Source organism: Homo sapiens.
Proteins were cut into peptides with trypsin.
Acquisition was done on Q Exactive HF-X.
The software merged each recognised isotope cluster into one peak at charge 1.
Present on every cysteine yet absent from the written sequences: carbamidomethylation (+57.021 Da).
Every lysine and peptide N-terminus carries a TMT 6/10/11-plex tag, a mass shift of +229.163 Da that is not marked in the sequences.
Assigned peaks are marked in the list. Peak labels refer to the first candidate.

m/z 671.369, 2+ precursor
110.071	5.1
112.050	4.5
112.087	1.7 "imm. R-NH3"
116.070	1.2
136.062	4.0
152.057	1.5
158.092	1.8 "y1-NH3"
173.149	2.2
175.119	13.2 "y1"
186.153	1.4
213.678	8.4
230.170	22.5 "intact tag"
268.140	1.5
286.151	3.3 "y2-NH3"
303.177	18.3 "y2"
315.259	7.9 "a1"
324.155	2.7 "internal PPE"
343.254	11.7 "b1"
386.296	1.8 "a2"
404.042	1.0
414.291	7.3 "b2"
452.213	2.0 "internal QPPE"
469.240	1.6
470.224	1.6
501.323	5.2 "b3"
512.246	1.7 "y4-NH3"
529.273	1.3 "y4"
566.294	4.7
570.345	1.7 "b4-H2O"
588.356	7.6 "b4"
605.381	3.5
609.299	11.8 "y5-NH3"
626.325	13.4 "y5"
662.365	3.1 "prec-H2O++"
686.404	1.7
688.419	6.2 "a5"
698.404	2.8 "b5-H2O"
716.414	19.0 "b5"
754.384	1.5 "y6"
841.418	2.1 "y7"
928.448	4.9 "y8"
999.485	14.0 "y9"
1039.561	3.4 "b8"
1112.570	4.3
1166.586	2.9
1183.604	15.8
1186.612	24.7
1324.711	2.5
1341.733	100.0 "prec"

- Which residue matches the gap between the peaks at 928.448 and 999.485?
  The residue matching the gap of 71.037 is alanine (A), residue mass 71.037.

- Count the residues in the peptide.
  Residues: 10.

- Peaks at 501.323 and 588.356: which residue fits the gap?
  For a gap of 87.033, the match is serine (S), with residue mass 87.032.

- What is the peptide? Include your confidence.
  LASSQPPEQR, 99%

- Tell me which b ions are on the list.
  b1, b2, b3, b4, b5 and b8.

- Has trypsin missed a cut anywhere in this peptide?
  Zero.